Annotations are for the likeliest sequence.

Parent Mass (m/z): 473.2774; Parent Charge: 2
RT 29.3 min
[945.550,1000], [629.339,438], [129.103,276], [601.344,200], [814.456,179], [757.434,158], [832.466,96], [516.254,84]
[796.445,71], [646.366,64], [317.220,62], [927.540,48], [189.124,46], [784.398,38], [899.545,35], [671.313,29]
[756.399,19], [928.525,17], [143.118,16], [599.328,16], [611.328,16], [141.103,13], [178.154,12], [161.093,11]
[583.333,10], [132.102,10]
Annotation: y1 +L at 132.102 | y2 +G at 189.124 | y3 +K at 317.220 | b5 at 516.254 | b6 +I at 629.339 | b7 +K at 757.434 | b8 +G at 814.456 | b6-H2O at 611.328 | b8-H2O at 796.445 | a6 at 601.344 | precursor at 945.550
Peptide: SRQGSIKGL
Est. probability: 99%
Chemical formula: C39H72N14O13
Calculated mass: 944.5403 Da
Cleavages seen: 4 of 8
Source protein: 28S rRNA (cytosine-C(5))-methyltransferase (NSUN5, Q96P11)
Organism: Homo sapiens
Observed mass: 944.540 Da
Order not fixed by the main ion series: S1-S5

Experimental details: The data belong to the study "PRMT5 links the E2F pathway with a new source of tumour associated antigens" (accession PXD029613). The sample analysed here came from Homo sapiens. Sample details: strain: HCT116; material: colon cancer cells. Keep in mind that nobody digested this sample with a protease before measuring it. The experiment used Orbitrap Fusion Lumos as its mass spectrometer.